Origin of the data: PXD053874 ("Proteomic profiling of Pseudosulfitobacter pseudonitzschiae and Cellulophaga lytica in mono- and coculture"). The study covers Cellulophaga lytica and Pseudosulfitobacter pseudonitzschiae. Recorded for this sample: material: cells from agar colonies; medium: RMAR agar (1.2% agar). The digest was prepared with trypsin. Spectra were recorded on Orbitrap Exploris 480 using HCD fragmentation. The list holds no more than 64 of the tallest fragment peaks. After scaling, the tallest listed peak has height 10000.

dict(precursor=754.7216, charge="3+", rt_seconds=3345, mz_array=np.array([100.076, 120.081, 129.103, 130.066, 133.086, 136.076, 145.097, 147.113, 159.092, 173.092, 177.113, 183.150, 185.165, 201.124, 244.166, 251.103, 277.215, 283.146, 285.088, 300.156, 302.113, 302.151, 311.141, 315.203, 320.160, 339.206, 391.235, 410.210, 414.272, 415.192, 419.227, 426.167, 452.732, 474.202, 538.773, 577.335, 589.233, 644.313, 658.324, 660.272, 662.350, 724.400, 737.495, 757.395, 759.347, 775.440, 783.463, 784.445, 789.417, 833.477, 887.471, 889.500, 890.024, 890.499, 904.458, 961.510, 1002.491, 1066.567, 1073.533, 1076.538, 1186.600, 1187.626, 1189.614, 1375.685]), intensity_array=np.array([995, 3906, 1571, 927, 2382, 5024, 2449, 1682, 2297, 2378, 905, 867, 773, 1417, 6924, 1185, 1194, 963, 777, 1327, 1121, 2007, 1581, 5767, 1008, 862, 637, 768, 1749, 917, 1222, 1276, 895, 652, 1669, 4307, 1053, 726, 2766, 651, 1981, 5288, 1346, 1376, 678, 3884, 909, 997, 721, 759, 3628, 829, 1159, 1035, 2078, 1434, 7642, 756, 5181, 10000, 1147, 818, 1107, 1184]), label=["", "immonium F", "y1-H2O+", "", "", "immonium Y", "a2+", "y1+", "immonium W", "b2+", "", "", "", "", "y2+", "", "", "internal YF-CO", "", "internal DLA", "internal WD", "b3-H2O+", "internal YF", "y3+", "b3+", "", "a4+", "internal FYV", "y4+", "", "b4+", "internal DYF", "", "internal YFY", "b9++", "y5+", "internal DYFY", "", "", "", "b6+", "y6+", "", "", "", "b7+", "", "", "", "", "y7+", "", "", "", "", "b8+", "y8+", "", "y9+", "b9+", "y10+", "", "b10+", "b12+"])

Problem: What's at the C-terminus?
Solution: Lysine (K).

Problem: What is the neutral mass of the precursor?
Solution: 2261.143 Da, obtained as 3 × (m/z − 1.00728).

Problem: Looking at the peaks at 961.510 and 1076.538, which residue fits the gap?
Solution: The two peaks differ by 115.028; this matches aspartate (D), residue mass 115.027.

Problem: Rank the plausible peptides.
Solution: {"ATFVKDIWDLADYFYVAPK": "confident"}

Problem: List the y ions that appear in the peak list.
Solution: y1, y2, y3, y4, y5, y6, y7, y8, y9 and y10.

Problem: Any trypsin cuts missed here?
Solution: Uncut after K5; total 1.

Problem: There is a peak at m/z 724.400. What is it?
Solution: At m/z 724.400 the ion is y6+, which denotes the last 6 residues (FYVAPK), charge 1+.